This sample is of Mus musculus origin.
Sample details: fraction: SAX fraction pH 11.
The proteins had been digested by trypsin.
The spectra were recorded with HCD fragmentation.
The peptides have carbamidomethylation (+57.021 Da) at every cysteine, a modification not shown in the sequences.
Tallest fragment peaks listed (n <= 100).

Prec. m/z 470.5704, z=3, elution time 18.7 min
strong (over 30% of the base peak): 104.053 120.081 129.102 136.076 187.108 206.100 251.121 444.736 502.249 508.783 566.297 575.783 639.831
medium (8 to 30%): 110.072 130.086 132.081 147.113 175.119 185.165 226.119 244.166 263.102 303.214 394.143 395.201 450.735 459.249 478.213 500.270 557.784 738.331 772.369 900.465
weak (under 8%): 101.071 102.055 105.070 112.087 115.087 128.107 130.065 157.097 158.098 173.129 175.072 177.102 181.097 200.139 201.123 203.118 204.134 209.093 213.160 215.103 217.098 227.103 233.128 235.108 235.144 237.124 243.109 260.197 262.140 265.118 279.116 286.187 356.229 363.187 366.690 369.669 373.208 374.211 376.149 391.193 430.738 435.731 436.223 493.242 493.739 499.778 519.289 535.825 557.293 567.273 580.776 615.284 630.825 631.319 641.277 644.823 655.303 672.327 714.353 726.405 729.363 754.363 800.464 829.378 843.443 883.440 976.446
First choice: MFDVGGQRSERK [0.99]
Formula: C58H96N20O19S; Explained intensity: 53%; Precursor neutral mass: 1408.689 Da
Fragment annotation: imm. M at 104.05, a(2) at 251.12, y(9)²⁺ at 508.78, imm. F at 120.08, y(10)²⁺ at 566.30, y(11)²⁺ at 639.83, y(1)-H2O at 129.10, DV-CO internal at 187.11, y(1) at 147.11, y(8)²⁺ at 459.25, y(9)-NH3²⁺ at 500.27, y(8)-NH3 at 900.47, y(1)-NH3 at 130.09, FD internal at 263.10, y(10)-NH3²⁺ at 557.78, y(2) at 303.21, y(8)-NH3²⁺ at 450.74, b(3) at 394.14, b(2) at 279.12, imm. Q at 101.07, y(4) at 519.29, y(11)-NH3²⁺ at 631.32, y(9)-H2O²⁺ at 499.78, DV internal at 215.10, FD-CO internal at 235.11, imm. R-NH3 at 112.09, y(10)-H2O²⁺ at 557.29, y(7)-NH3 at 843.44, y(2)-NH3 at 286.19, y(7)²⁺ at 430.74, imm. E at 102.06, VG internal at 157.10, y(11)-H2O²⁺ at 630.83, GGQ internal at 243.11